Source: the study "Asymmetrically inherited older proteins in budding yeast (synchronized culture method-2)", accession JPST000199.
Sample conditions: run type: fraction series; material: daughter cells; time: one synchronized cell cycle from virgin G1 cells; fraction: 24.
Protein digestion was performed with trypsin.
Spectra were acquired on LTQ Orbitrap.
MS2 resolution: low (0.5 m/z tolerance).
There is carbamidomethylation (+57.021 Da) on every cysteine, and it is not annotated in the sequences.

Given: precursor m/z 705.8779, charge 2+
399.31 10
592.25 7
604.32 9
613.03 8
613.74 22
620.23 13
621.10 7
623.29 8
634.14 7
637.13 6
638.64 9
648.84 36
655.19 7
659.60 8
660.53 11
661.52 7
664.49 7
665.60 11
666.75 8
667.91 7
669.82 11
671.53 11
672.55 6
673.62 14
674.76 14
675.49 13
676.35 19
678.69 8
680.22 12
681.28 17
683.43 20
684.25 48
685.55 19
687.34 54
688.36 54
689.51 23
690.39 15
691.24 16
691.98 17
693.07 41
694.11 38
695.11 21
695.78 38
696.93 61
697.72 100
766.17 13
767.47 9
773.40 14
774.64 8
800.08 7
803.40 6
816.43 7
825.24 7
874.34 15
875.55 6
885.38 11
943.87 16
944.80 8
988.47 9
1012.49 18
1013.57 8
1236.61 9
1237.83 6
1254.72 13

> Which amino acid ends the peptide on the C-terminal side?
Arginine (R).

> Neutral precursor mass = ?
1409.741 Da, i.e. (m/z − 1.00728) × 2.

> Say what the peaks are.
1012.49 y8, 1254.72 y10 +LE, 399.31 b3 +RLE, 773.40 b6 +NFI, 874.34 b7 +T, 988.47 b8 +N, 1236.61 b10 +TF, 620.23 y5-H2O, 696.93 precursor-H2O++, 697.72 precursor-NH3++, 1013.57 y8 13C

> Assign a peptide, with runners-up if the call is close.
{"RLENFITNTFR": "99%"}

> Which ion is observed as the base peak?
Assignment for m/z 697.72: precursor-NH3++, i.e. the whole peptide after loss of ammonia.

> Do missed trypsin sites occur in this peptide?
1 missed: after R1.

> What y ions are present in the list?
y8 and y10.

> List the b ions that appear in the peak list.
b3, b6, b7, b8 and b10.